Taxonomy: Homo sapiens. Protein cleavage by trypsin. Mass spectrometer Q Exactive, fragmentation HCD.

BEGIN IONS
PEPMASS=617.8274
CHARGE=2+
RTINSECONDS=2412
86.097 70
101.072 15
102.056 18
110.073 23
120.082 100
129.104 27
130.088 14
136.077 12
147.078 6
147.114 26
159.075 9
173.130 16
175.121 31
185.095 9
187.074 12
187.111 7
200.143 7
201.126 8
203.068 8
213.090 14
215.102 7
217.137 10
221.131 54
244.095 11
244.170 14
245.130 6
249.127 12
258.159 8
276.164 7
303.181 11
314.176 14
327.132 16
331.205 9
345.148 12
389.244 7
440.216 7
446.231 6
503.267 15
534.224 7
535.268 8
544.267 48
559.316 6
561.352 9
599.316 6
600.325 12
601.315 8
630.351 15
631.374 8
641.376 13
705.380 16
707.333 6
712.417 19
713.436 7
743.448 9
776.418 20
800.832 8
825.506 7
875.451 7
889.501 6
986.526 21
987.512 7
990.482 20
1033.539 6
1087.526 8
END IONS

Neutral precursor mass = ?
It comes to 1233.640 Da, via (m/z − 1.00728) × 2.

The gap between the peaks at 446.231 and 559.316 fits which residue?
The gap comes to 113.085. The residue that fits is leucine or isoleucine (L/I), residue mass 113.084.

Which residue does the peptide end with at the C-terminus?
Lysine, i.e. K.

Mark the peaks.
147.114 y(1) +K, 244.170 y(2) +P, 331.205 y(3) +S, 446.231 y(4) +D, 559.316 y(5) +L, 630.351 y(6) +A, 743.448 y(7) +L, 986.526 y(9) +DQ, 249.127 b(2) +TF, 129.104 y(1)-H2O, 130.088 y(1)-NH3, 314.176 y(3)-NH3, 221.131 a(2), 86.097 imm. L/I, 101.072 imm. Q, 120.082 imm. F

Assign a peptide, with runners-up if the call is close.
TFDQLALDSPK [very high, 99%]

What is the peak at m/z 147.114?
The peak at m/z 147.114 comes from y(1), that is, the last residue (K), charge 1+.

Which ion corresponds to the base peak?
The peak at m/z 120.082 belongs to imm. F, i.e. the immonium ion of phenylalanine.